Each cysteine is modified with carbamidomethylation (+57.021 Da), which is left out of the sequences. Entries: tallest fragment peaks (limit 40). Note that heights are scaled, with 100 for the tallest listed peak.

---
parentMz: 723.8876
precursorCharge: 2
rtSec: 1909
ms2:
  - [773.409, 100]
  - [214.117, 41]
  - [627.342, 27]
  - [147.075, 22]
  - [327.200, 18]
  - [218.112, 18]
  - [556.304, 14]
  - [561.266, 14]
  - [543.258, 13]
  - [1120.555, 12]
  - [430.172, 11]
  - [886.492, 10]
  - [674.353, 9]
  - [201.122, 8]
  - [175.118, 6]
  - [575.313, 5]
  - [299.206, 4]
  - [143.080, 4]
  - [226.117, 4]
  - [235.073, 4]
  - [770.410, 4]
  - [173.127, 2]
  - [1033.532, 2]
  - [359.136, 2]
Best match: AAALSM[Oxidation]IPTKTGAAQ
ID confidence: secure, 99%
Mods: oxidation on M6
Formula: C61H107N17O21S
Matched intensity: 85%
Backbone bonds with an ion: 9 of 14
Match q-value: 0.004
Neutral mass: 1445.761 Da
Cleavage: one end was not made by the enzyme
Order taken from the database: P8-T9, K10-A13
Interpreted peaks:
143.080: b2
147.075: y1
173.127: LS-28 internal
201.122: LS internal
214.117: b3
218.112: y2
235.073: SM[Oxidation] internal
299.206: a4
327.200: b4
543.258: b6-18
556.304: PTKTGA internal
561.266: b6
575.313: y6
674.353: b7
773.409: y8
886.492: y9
1033.532: y10
1120.555: y11

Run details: The peptides come from proteins digested with trypsin. Measurements were performed with Q Exactive as the instrument.